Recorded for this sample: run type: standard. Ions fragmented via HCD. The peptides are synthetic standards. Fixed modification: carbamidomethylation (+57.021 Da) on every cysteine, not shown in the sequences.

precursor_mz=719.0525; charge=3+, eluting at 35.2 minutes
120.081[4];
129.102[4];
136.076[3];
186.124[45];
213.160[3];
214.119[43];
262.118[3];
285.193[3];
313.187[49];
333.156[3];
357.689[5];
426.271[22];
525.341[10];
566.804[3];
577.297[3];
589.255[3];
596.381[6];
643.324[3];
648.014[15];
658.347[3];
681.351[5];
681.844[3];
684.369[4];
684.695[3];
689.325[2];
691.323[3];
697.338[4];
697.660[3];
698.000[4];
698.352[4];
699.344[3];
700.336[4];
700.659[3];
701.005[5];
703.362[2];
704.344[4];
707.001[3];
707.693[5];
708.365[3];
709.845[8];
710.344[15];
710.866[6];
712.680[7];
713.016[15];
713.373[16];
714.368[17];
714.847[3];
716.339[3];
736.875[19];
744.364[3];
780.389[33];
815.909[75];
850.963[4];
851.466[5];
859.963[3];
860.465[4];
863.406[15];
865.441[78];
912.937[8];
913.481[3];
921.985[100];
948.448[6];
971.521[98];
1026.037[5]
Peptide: NVVLVASPQDRYVPFHSAR
ID confidence: 0.90
Formula: C97H151N29O27; Calculated mass: 2154.1334 Da; Mass error: +1.0 ppm; Explained intensity: 77%; Order not shown by the fragments: N1-V2, P8-D10, R11-V13, P14-R19
What each peak is: 120.081 imm. F | 136.076 imm. Y | 186.124 a2 | 213.160 int. VL | 214.119 b2 | 285.193 a3 | 313.187 b3 | 357.689 y6++ | 426.271 b4 | 525.341 b5 | 566.804 y9++ | 596.381 b6 | 648.014 y17+++ | 697.338 y6-NH3 | 713.373 precursor-NH3+++ | 714.368 y6 | 736.875 y12++ | 780.389 y13++ | 815.909 y14++ | 865.441 y15++ | 921.985 y16++ | 971.521 y17++